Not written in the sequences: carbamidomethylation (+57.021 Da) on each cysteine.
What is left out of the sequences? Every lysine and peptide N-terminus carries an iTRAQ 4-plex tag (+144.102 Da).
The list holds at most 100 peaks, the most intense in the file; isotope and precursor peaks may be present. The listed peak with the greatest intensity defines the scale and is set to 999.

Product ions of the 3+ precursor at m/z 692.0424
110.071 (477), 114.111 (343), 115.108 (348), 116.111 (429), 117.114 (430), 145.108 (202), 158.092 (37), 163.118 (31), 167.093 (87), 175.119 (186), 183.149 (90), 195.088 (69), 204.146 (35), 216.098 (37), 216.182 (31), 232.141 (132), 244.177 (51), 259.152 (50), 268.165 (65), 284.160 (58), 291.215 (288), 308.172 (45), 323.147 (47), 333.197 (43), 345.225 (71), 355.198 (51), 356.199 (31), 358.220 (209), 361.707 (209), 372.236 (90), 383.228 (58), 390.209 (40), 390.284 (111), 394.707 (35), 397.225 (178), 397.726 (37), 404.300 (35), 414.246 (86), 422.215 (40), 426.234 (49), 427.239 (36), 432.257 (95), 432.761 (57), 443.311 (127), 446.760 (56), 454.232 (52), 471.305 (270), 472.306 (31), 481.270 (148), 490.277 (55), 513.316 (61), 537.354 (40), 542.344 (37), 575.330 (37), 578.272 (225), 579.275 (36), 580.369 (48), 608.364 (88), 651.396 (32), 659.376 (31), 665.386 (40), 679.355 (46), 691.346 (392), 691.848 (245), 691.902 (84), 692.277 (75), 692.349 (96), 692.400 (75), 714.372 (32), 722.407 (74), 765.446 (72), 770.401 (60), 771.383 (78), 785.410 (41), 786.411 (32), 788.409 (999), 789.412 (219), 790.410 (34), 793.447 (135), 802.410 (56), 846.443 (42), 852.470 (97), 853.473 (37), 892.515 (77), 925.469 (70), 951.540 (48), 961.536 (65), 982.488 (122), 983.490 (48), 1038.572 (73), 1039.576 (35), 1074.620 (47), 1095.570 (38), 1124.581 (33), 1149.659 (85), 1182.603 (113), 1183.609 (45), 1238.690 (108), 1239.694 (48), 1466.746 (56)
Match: VNIHGGAVSLGHPIGMSGAR
Chance of being right: 99%
Formula: C86[13C]3H148N29[15N]O25S | Share of listed intensity explained: 69% | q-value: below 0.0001 | Protein match: Acetyl-CoA acetyltransferase, mitochondrial (Acat1, Q8QZT1) | Residues the ladder does not order: P13-I14, G15-M16, S17-A19
Peaks accounted for:
H immonium: 110.071
tag reporter: 114.111
tag reporter: 115.108
tag reporter: 116.111
tag reporter: 117.114
cleaved tag: 145.108
y1-NH3: 158.092
internal-HG-CO: 167.093
y1: 175.119
internal-HG: 195.088
internal-SGA: 216.098
a1: 216.182
b1: 244.177
internal-PIG: 268.165
internal-IHG: 308.172
internal-HGGA: 323.147
b5++: 333.197
b2: 358.220
b6++: 361.707
y4: 390.209
y8++: 394.707
b7++: 397.225
b7++ iso1: 397.726
internal-NIHG: 422.215
a3: 443.311
b8++: 446.760
y9-H2O++: 454.232
b3: 471.305
b3 iso1: 472.306
b9-H2O++: 481.270
b9++: 490.277
b11++: 575.330
y6: 578.272
y6 iso1: 579.275
a4: 580.369
b4: 608.364
b5: 665.386
b6: 722.407
a7: 765.446
y8-H2O: 770.401
y8-NH3: 771.383
y8: 788.409
y8 iso1: 789.412
y8 iso2: 790.410
b7: 793.447
y17++: 802.410
b8: 892.515
y9: 925.469
b9-H2O: 961.536
y10: 982.488
y10 iso1: 983.490
b10-H2O: 1074.620
y11: 1095.570
b11: 1149.659
y12: 1182.603
y12 iso1: 1183.609
y16: 1466.746

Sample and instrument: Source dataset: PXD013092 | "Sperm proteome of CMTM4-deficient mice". Sample source (organism): Mus musculus. Experimental condition: material: sperm; itraq mix: Cmtm4 knockout and wild type. Digestion enzyme: trypsin. Recorded on Q Exactive.